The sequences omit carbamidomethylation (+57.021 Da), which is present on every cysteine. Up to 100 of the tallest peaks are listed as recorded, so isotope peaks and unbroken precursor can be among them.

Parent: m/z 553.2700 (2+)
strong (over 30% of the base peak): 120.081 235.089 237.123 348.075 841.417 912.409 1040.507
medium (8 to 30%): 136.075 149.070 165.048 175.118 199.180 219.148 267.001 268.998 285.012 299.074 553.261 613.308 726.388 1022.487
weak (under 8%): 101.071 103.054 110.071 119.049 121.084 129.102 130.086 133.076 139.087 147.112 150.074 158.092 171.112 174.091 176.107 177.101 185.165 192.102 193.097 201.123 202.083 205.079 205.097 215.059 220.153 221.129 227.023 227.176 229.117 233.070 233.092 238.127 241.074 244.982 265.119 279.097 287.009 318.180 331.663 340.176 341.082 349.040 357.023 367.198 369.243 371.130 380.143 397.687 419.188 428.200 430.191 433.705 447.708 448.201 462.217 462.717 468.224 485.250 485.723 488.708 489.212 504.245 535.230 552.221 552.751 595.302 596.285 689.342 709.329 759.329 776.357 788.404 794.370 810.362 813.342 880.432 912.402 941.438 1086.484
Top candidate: TYDIQFYR
Est. probability: 0.98
Also possible: none
Mods: none | Theoretical neutral mass: 1104.5240 Da | Precursor mass error: +1.3 ppm | Share of listed intensity explained: 29% | Bonds covered: 5 of 7 | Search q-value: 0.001 | Protein match: FACT complex subunit (DASC09_006630, A0AAV5QF15) | Order taken from the database: T1-Y2, F6-Y7
Marked peaks: imm. Q = 101.07, imm. F = 120.08, imm. F M+1 = 121.08, imm. Y = 136.08, y_1-NH3 = 158.09, y_1 = 175.12, a_2 = 237.12, a_2 M+1 = 238.13, b_2 = 265.12, b_3 = 380.14, y_3-NH3 = 468.22, y_3 = 485.25, internal DIQF = 504.25, y_4-NH3 = 596.29, y_4 = 613.31, y_5 = 726.39, y_6 = 841.42

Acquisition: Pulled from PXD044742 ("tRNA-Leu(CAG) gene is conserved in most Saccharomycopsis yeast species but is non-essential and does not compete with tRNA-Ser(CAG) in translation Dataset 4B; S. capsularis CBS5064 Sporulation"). Source species: Saccharomycopsis capsularis. Recorded for this sample: strain: CBS 5064; material: cells; treatment: sporulation conditions; medium: YM agar; time: 24 days at 25 °C. Protein cleavage by trypsin. Measurements were performed with Q Exactive as the instrument. Fragment peaks have been charge-reduced to 1+ wherever their charge could be determined.